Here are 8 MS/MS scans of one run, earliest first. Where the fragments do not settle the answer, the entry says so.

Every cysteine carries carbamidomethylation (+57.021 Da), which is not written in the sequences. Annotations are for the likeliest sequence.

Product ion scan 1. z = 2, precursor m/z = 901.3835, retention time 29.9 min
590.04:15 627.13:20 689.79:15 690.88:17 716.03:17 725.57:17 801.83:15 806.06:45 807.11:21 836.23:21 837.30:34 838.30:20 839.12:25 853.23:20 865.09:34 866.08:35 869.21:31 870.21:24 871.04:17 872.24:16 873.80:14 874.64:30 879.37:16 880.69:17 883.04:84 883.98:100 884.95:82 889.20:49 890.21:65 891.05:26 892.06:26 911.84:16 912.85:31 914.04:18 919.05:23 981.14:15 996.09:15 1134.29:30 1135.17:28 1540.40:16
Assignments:
m/z 590.04: y6
m/z 806.06: y8 +SE
m/z 919.05: y9 +I
m/z 1134.29: y11 +SQ
m/z 883.04: b8
m/z 996.09: b9 +I
m/z 865.09: b8-H2O
m/z 866.08: b8-NH3
m/z 1540.40: y15 or b15
m/z 807.11: y8 isotope
m/z 1135.17: y11 isotope
Proposed peptides: {"NM[Oxidation]ADGYSQISESGSPDK": "90%"}
Error: +2.9 ppm

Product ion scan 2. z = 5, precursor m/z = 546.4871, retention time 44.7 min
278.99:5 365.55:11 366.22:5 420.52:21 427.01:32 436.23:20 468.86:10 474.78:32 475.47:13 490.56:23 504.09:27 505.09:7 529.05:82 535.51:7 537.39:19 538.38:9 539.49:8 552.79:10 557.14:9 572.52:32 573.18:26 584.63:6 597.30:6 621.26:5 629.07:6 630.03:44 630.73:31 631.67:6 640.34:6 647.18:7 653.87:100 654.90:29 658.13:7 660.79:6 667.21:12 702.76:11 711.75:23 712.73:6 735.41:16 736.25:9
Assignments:
m/z 573.18: y10++
m/z 630.73: y11++ +D
m/z 490.56: b5
m/z 702.76: b7 +VI
m/z 420.52: b8++ +H
m/z 653.87: b13++
Proposed peptides: {"LPAAHVIHTVGPIYDGDKNPEESLR": "90%"}
Error: +0.4 ppm

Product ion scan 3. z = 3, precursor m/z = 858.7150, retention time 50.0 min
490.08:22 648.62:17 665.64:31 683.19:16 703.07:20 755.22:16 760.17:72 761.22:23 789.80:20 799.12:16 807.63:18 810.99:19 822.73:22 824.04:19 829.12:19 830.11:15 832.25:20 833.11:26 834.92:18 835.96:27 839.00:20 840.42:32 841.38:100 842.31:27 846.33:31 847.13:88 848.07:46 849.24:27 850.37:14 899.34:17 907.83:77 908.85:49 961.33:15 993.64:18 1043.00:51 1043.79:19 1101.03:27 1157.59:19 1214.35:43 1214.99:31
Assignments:
m/z 490.08: y4
m/z 703.07: y6 +NV
m/z 760.17: y7 +G
m/z 847.13: y8 +S
m/z 648.62: b11++
m/z 807.63: b15++
m/z 907.83: b17++ +IS
m/z 993.64: b19++ +GN
m/z 1043.00: b20++ +V
m/z 1157.59: b22++ +DD
m/z 1214.35: b23++ +L
m/z 829.12: y8-H2O
m/z 755.22: b14-H2O++
m/z 683.19: y14++ or b12-H2O++
m/z 761.22: y7 isotope
m/z 848.07: y8 isotope
Proposed peptides: {"HM[Oxidation]IYFEEDGASSGSSISGNVDDLK": "90%"}
Error: +0.2 ppm

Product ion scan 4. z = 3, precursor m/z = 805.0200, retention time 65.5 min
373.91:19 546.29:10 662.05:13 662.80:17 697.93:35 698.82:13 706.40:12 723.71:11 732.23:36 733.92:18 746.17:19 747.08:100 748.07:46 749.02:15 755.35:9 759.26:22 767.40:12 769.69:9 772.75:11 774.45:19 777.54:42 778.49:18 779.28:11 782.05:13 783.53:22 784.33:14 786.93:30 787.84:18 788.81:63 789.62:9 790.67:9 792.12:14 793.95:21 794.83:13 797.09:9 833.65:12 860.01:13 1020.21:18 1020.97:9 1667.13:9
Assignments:
m/z 546.29: y5
m/z 746.17: y7 +TV
m/z 860.01: y8 +N
m/z 1020.21: y9 +C
m/z 777.54: b13++
m/z 732.23: b6-NH3
Proposed peptides: {"SYEQLQPESSDECNTVTSNPK": "75%"}

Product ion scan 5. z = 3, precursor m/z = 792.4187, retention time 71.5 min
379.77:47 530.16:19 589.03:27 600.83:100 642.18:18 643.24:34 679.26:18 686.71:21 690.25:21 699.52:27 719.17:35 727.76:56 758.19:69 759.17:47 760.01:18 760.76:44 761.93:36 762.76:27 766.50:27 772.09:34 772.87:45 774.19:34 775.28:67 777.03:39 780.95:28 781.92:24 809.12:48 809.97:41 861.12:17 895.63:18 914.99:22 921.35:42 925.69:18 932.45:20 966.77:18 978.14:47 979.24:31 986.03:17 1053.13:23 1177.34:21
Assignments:
m/z 758.19: y6
m/z 379.77: y6++
m/z 921.35: y7 +Y
m/z 978.14: y8 +G
m/z 719.17: b6
m/z 699.52: b12++
m/z 727.76: b13++ +G
m/z 809.12: b14++ +Y
m/z 530.16: y4-H2O
m/z 686.71: y12-H2O++
m/z 690.25: b12-H2O++
m/z 643.24: y5-H2O or b11++
m/z 979.24: y8 isotope
Proposed peptides: {"NSLYIQEHADIIGYPIYLPR": "90%"}
Error: +0.9 ppm

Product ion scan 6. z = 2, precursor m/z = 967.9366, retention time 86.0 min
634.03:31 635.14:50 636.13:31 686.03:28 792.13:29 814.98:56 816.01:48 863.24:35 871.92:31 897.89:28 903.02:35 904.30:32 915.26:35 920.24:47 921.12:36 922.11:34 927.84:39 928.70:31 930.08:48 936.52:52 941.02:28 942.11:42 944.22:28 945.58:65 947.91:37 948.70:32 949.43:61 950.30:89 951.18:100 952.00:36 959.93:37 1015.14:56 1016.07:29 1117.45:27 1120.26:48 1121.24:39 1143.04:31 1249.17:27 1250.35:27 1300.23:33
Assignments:
m/z 686.03: y6
m/z 814.98: y7 +E
m/z 1015.14: y9 +SI
m/z 1143.04: y10 +Q
m/z 792.13: b7
m/z 920.24: b8 +Q
m/z 1120.26: b10 +SI
m/z 1249.17: b11 +E
m/z 1016.07: y9 isotope
m/z 1121.24: b10 isotope
Proposed peptides: {"FFANQALQSIENTM[Oxidation]MSS": "45%", "FFANQALQSIENTMM[Oxidation]SS": "45%"}
The peaks do not settle the modification site.

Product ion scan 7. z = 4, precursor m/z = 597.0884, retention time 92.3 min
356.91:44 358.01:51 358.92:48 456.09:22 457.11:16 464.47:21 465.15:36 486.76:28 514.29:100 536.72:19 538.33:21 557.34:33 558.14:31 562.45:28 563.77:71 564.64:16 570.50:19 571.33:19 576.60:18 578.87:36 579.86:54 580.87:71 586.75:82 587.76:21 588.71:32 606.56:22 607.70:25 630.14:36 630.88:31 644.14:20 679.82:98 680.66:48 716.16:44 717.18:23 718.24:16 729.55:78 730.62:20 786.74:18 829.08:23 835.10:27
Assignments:
m/z 456.09: y4
m/z 716.16: y6 +FL
m/z 538.33: y9++ +PYV
m/z 630.14: y11++ +SP
m/z 679.82: y12++ +V
m/z 729.55: y13++ +V
m/z 829.08: b8
m/z 563.77: b11++ +VVV
m/z 835.10: b16++ or y15-NH3++
m/z 717.18: y6 isotope
Proposed peptides: {"TPSTDVVEVVVSPPYVFLPLVK": "90%"}
Error: +0.1 ppm

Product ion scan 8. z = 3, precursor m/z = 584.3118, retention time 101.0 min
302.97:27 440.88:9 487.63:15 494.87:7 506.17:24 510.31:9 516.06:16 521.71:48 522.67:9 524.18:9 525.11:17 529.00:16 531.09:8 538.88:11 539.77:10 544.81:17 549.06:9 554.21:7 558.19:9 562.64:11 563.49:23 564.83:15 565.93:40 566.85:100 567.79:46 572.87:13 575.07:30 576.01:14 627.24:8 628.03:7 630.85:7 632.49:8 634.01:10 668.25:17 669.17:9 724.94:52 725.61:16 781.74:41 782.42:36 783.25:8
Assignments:
m/z 506.17: y9++
m/z 782.42: y14++
m/z 627.24: b6
m/z 724.94: b13++
m/z 510.31: b5-H2O
Proposed peptides: {"GMPLEVITEFFALGAR": "90%"}
Error: +0.7 ppm

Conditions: Proteins were subjected to digestion with trypsin. The fragments were produced by CID. Expect fragment mass errors of up to 0.5 m/z.